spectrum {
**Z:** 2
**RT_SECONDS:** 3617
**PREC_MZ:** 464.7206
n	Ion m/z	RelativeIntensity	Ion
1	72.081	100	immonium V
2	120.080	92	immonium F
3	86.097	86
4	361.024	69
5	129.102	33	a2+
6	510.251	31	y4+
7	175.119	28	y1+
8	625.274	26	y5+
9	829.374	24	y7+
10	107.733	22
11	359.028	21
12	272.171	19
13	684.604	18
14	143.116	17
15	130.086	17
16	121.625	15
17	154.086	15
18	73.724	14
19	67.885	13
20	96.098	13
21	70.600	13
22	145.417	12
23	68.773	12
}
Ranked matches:
#1 VGFDMFGR | very strong, 98%
PTMs: none; Molecular formula: C42H61N11O11S; Error: -0.7 ppm; Matched intensity: 47%; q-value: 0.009; Protein: Eukaryotic translation initiation factor 3 subunit K (ASPBRDRAFT_196149, A0A1L9UJZ5); Taxon: Aspergillus brasiliensis; Precursor neutral mass: 927.427 Da; Residues the ladder does not order: G2-F3, M5-G7

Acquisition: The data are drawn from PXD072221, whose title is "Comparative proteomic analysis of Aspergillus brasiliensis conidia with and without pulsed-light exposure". This sample is of Aspergillus brasiliensis CBS 101740 origin. Experimental condition: strain: CBS 101740; material: conidia; treatment: pulsed light; dose: 1.24 J/cm2. Protease: trypsin. Data acquired on Q Exactive HF.